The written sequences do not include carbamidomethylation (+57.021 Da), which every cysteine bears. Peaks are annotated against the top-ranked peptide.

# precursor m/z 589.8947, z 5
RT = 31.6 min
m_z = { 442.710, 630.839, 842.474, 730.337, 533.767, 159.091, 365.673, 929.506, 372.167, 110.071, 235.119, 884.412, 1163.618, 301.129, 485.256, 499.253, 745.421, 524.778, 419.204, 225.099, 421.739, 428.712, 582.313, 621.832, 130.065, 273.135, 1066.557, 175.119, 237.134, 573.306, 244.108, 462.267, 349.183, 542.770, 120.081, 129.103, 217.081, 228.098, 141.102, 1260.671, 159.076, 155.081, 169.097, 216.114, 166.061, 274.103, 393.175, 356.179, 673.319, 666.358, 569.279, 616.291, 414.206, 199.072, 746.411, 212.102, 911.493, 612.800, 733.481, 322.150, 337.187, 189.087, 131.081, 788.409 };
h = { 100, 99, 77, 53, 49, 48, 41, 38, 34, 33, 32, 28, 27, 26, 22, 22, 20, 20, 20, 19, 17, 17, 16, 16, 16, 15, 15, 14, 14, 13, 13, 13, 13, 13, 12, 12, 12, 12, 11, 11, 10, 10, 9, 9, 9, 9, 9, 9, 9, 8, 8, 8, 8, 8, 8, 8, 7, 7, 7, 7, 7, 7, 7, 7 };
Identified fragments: 175.119: y1 +R, 349.183: y3 +SS, 462.267: y4 +L, 745.421: y7 +PSV, 842.474: y8 +P, 421.739: y8^2+, 929.506: y9 +S, 1066.557: y10 +H, 1163.618: y11 +P, 582.313: y11^2+, 1260.671: y12 +P, 630.839: y12^2+, 666.358: y13^2+ +A, 237.134: b2 +VH, 216.114: b4^2+ +GH, 273.135: b6^2+ +GG, 616.291: b7 +A, 673.319: b8 +G, 730.337: b9 +G, 365.673: b9^2+, 884.412: b11 +PG, 442.710: b11^2+, 499.253: b12^2+ +L, 542.770: b13^2+ +S, 911.493: y9-H2O, 524.778: y10-H2O^2+, 573.306: y11-H2O^2+, 621.832: y12-H2O^2+, 533.767: b13-H2O^2+, 569.279: b14-H2O^2+, 612.800: b15-H2O^2+, 131.081: int SA-CO, 141.102: int AP-CO, 155.081: int GP, 159.076: int SA, 169.097: int AP, 189.087: int SE-CO, 199.072: int SE-H2O, 212.102: int GGP, 217.081: int SE, 225.099: int HS, 235.119: int PH, 244.108: int GW, 274.103: int SEG, 322.150: int PHS, 419.204: int PPHS, 110.071: H immonium, 159.091: W immonium
Proposed peptides:
1. VHGHGGAGGPGLSASEGWAPPHSPPSVLSSR [very high, 99%]
Modifications: none | Chemical formula: C128H193N41O40 | Explained intensity: 83% | Neutral mass: 2944.437 Da

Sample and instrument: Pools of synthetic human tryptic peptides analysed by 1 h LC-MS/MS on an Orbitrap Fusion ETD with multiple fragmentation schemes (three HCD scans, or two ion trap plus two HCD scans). The sample: run type: standard. MS2 fragmentation method: HCD. Material: synthetic peptides.